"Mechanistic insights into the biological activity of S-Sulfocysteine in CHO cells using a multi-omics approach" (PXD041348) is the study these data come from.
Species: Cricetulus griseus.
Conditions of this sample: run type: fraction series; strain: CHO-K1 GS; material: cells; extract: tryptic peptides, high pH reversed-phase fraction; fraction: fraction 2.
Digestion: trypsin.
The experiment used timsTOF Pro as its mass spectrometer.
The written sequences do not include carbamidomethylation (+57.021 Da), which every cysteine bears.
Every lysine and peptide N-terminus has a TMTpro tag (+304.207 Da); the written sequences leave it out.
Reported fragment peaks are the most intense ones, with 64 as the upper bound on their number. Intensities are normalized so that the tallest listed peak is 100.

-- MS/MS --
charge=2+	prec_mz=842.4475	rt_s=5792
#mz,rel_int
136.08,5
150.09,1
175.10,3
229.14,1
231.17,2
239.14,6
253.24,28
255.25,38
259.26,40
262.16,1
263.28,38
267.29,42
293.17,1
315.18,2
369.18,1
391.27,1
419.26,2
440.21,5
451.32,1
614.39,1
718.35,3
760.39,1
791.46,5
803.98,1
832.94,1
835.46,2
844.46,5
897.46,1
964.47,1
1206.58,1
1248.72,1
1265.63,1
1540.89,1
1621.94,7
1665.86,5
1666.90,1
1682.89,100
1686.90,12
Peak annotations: 451.32 (y(1)), 614.39 (y(2)), 1265.63 (y(7)), 419.26 (b(1)), 136.08 (imm. Y)
Suggested sequence: NPDEFYYK
Chance of being right: 75%
Neutral mass: 1682.880 Da